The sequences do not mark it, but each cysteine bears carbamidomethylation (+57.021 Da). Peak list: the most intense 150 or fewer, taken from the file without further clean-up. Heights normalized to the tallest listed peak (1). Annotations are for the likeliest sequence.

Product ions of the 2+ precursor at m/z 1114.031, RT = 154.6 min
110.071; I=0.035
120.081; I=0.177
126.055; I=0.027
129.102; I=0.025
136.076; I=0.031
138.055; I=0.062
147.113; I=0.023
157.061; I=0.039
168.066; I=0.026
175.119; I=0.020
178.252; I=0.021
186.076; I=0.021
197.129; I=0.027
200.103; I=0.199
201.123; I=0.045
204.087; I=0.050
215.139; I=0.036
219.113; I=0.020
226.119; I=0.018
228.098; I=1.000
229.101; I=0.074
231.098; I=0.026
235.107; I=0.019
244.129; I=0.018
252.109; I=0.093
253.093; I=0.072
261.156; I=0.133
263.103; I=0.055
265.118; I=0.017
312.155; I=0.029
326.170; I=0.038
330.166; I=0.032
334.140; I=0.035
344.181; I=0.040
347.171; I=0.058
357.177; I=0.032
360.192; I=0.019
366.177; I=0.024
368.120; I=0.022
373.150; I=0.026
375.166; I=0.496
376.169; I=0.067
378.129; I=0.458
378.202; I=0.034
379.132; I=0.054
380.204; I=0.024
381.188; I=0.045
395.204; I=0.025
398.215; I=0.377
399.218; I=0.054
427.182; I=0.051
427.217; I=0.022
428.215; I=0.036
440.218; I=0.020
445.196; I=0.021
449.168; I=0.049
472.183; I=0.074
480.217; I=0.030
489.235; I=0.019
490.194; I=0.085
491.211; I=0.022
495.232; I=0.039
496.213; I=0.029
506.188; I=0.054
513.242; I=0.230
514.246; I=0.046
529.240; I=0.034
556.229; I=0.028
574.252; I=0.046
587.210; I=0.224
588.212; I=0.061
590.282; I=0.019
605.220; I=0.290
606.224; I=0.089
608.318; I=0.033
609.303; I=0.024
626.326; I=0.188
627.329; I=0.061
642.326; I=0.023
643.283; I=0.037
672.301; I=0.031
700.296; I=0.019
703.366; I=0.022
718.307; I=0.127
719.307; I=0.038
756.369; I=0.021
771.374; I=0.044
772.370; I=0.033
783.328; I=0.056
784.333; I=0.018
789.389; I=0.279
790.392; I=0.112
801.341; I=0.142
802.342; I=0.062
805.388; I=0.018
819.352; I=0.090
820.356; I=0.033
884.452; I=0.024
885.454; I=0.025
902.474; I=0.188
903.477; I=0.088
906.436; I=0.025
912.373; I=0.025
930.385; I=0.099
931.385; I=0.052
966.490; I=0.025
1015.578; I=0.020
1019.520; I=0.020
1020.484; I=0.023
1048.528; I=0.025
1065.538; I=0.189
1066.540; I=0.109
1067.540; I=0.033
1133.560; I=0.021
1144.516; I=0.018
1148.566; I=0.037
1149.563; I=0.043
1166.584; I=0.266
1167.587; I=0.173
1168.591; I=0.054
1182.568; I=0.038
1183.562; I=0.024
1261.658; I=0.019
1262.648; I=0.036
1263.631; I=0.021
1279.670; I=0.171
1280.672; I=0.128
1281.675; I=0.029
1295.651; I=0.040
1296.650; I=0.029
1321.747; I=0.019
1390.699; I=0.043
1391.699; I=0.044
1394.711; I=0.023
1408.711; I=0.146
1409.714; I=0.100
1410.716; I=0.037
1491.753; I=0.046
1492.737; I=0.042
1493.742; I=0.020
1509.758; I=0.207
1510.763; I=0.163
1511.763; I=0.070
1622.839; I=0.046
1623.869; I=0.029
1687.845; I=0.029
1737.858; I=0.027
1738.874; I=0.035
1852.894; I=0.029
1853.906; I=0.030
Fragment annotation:
m/z 147.113: y1
m/z 261.156: y2
m/z 398.215: y3
m/z 513.242: y4
m/z 626.326: y5
m/z 789.389: y6
m/z 902.474: y7
m/z 1065.538: y8
m/z 1166.584: y9
m/z 1279.670: y10
m/z 1408.711: y11
m/z 1509.758: y12
m/z 1622.839: y13
m/z 1737.858: y14
m/z 1852.894: y15
m/z 157.061: b2
m/z 228.098: b3
m/z 375.166: b4
m/z 490.194: b5
m/z 605.220: b6
m/z 718.307: b7
m/z 819.352: b8
m/z 129.102: y1-18
m/z 244.129: y2-17
m/z 380.204: y3-18
m/z 381.188: y3-17
m/z 495.232: y4-18
m/z 496.213: y4-17
m/z 608.318: y5-18
m/z 609.303: y5-17
m/z 771.374: y6-18
m/z 885.454: y7-17
m/z 1148.566: y9-18
m/z 1149.563: y9-17
m/z 1261.658: y10-18
m/z 1262.648: y10-17
m/z 1390.699: y11-18
m/z 1491.753: y12-18
m/z 1492.737: y12-17
m/z 472.183: b5-18
m/z 587.210: b6-18
m/z 700.296: b7-18
m/z 801.341: b8-18
m/z 930.385: b9-18
m/z 1144.516: b11-18
m/z 200.103: a3
m/z 347.171: a4
m/z 197.129: internal LT-18
m/z 215.139: internal LT
m/z 219.113: internal AF
m/z 231.098: internal TE
m/z 235.107: internal FD-28
m/z 252.109: internal HN
m/z 253.093: internal DH
m/z 263.103: internal FD
m/z 265.118: internal TY
m/z 312.155: internal DLT-18
m/z 326.170: internal LTE-18
m/z 330.166: internal DLT
m/z 334.140: internal AFD
m/z 344.181: internal LTE
m/z 360.192: internal LTY-18
m/z 366.177: internal LDH
m/z 378.129: internal FDD
m/z 378.202: internal LTY
m/z 440.218: internal YLY
m/z 445.196: internal DDLT
m/z 449.168: internal AFDD
m/z 480.217: internal LDHN
m/z 491.211: internal FDDL
m/z 529.240: internal YLDH
m/z 110.071: imm(H)
m/z 120.081: imm(F)
m/z 136.076: imm(Y)
m/z 229.101: b3 isotope
m/z 376.169: b4 isotope
m/z 379.132: internal FDD isotope
m/z 399.218: y3 isotope
m/z 514.246: y4 isotope
m/z 588.212: b6-18 isotope
m/z 606.224: b6 isotope
m/z 627.329: y5 isotope
m/z 719.307: b7 isotope
m/z 790.392: y6 isotope
m/z 802.342: b8-18 isotope
m/z 820.356: b8 isotope
m/z 903.477: y7 isotope
m/z 931.385: b9-18 isotope
m/z 1066.540: y8 isotope
m/z 1067.540: y8 2nd isotope
m/z 1167.587: y9 isotope
m/z 1168.591: y9 2nd isotope
m/z 1280.672: y10 isotope
m/z 1281.675: y10 2nd isotope
m/z 1391.699: y11-18 isotope
m/z 1409.714: y11 isotope
m/z 1410.716: y11 2nd isotope
m/z 1493.742: y12-17 isotope
m/z 1510.763: y12 isotope
m/z 1511.763: y12 2nd isotope
m/z 1738.874: y14 isotope
m/z 1853.906: y15 isotope
Best hit: (+27.99)-AGAFDDLTELTYLYLDHNK (90%)
Explained intensity: 87% | Bond coverage: 17 of 18 | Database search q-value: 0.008 | Protein's organism: Homo sapiens | Measured neutral mass: 2226.047 Da

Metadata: Sample from Homo sapiens. Conditions of this sample: material: intervertebral disc; extract: 4M guanidine hydrochloride extract, tryptic peptides; fraction: high pH reversed-phase fraction 2. The protein sample was treated with trypsin for digestion. Fragmentation by HCD; spectra measured on Orbitrap Fusion Lumos.